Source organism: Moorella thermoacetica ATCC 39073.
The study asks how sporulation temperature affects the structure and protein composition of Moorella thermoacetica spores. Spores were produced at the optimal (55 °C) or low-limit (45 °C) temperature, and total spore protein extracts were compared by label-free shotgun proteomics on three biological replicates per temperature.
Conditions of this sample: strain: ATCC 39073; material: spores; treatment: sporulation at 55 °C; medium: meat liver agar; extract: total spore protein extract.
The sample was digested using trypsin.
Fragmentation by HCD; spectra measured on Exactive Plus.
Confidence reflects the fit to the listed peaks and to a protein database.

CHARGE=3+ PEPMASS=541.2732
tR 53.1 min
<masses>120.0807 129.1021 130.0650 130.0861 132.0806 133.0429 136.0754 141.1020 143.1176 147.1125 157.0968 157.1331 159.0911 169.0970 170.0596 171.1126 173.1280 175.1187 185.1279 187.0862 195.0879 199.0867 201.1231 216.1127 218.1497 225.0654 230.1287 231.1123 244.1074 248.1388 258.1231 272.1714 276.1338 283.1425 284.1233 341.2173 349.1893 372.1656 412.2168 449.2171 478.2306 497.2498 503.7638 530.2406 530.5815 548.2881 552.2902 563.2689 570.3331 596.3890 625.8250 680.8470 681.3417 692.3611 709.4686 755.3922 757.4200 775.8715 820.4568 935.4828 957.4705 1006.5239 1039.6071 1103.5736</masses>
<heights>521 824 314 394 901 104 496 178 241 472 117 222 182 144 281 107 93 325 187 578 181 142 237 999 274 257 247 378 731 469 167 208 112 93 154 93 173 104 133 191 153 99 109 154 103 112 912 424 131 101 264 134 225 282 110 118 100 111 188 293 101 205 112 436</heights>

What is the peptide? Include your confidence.
GWQFPADKTIEMAK
Est. probability: 99%

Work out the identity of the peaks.
a2 216.1127 | y10(2+) 552.2902 | y1-H2O 129.1021 | b2 244.1074 | Imm-F 120.0807 | y1 147.1125 | internal QF-CO 248.1388 | y10 1103.5736 | y1-NH3 130.0861 | y8 935.4828 | y6 692.3611 | y2 218.1497 | y11(2+) 625.8250 | y2-NH3 201.1231 | y12-NH3(2+) 681.3417 | y9 1006.5239 | y7 820.4568 | Imm-W 159.0911 | internal PA-CO 141.1020 | y3 349.1893 | internal PAD 284.1233 | y4 478.2306 | internal PA 169.0970 | y12-H2O(2+) 680.8470 | internal PADK 412.2168 | internal QF 276.1338 | y9(2+) 503.7638 | b3 372.1656
Probable second peptide in the scan: LAAYYGC(+57.02)LLVRPPK/3 at m/z 540.97, with b2 185.1279 | y3 341.2173 | y5 596.3890 | y6 709.4686 | y9 1039.6071